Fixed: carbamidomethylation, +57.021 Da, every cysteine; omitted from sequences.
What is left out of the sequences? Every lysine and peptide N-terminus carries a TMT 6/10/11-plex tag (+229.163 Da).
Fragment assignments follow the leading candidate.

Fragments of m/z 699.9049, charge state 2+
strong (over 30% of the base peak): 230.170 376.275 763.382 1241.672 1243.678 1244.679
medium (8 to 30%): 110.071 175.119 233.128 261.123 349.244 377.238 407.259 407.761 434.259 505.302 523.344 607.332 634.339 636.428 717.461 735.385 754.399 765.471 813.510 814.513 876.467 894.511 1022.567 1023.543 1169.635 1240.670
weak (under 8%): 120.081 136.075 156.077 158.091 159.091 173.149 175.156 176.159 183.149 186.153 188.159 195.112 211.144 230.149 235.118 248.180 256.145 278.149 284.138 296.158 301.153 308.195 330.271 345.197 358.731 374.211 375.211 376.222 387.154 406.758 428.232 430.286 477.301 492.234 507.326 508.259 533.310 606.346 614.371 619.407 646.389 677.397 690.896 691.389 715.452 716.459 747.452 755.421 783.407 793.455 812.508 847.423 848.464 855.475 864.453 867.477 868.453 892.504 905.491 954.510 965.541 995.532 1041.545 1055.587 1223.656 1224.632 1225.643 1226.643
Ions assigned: y1 +K at 376.275 | y2 +F at 523.344 | y3 +L at 636.428 | y4 +E at 765.471 | y5 +E at 894.511 | y6 +A at 965.541 | y7 +G at 1022.567 | b1 +F at 377.238 | b2 +G at 434.259 | b3 +A at 505.302 | b4 +E at 634.339 | b5 +E at 763.382 | b6 +L at 876.467 | b7 +F at 1023.543 | y3-NH3 at 619.407 | y4-H2O at 747.452 | a1 at 349.244 | a3 at 477.301 | a4 at 606.346 | a5 at 735.385 | parent-H2O++ at 690.896 | parent-NH3++ at 691.389 | internal-GAEE at 387.154 | F immonium at 120.081 | cleaved tag at 230.170
Peptide call: FGAEELFK - 99%
Modifications: only the fixed ones
Chemical formula: C61[13C]8H105N11[15N]2O17
Theoretical neutral mass: 1397.7960 Da
Precursor mass error: -0.6 ppm
Neutral mass: 1397.795 Da
Residues the ladder does not order: none

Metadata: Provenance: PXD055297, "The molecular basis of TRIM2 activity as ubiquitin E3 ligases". Organisms in this study: Homo sapiens and Mus musculus. Sample conditions: method: TMT isobaric labelling, high pH reversed-phase fractionation, nanoLC-MS/MS DDA; fraction: fraction 3. Protease: trypsin. Fragmentation = HCD.